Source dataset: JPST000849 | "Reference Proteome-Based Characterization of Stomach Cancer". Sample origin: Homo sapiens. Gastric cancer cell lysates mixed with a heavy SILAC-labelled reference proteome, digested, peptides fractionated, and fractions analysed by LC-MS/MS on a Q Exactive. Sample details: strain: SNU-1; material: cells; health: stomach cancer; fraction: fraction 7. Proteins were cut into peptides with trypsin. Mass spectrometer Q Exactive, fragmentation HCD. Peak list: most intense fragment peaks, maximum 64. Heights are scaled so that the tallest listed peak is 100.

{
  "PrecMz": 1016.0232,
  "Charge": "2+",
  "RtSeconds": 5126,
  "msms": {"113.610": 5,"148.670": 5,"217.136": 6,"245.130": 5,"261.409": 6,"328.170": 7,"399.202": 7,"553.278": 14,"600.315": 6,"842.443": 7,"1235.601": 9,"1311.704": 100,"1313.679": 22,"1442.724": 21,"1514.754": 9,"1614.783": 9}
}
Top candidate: MLTATAMPTVATSVQSPYR[Label:13C(6)]
Assignment confidence: weak
Measured neutral mass: 2030.032 Da
Identified fragments:
1311.704,y12
1442.724,y13
399.202,b4-H2O
842.443,y7
328.170,b3-H2O
217.136,a2
245.130,b2